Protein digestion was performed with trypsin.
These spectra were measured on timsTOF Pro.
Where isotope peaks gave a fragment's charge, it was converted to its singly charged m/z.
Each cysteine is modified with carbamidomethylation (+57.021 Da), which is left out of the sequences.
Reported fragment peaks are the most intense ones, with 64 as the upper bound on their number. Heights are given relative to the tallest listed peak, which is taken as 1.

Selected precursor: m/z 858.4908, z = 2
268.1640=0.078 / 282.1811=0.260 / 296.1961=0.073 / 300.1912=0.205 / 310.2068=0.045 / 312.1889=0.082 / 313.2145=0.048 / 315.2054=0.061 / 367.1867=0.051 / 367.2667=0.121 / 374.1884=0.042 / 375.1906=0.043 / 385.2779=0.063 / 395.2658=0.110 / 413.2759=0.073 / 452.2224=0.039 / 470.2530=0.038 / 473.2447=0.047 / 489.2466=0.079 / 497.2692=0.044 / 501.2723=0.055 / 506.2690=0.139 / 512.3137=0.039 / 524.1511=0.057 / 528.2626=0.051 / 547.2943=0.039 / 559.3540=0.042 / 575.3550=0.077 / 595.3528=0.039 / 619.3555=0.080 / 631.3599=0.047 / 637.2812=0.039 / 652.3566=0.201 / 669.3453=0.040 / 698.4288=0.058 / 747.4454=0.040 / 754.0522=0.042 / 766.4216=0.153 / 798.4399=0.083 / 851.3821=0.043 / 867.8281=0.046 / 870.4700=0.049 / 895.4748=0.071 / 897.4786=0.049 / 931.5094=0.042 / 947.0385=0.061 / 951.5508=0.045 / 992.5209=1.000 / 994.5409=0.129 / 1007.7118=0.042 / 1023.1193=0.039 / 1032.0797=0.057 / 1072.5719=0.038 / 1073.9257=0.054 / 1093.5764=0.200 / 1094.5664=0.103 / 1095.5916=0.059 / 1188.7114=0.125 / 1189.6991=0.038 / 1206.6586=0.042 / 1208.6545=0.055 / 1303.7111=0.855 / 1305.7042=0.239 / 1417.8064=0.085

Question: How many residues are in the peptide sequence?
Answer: 15 residues.

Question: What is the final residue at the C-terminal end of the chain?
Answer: Arginine, R.

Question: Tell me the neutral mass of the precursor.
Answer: Result 1714.967 Da; calc: (m/z − 1.00728) × 2.

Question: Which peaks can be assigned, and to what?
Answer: 992.5209 = y8, 1303.7111 = y11, 282.1811 = b3-H2O, 300.1912 = b3, 652.3566 = y11²⁺, 1093.5764 = y9, 766.4216 = y6, 506.2690 = y4, 395.2658 = b4-H2O, 619.3555 = y5, 489.2466 = y4-NH3, 413.2759 = b4, 895.4748 = y7, 1206.6586 = y10, 547.2943 = y9²⁺

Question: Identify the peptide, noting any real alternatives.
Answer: VLSLPITPEFIPSFR
Probability: 0.99

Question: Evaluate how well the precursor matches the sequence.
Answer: The m/z calculates to 858.4902, so the error is +0.7 ppm.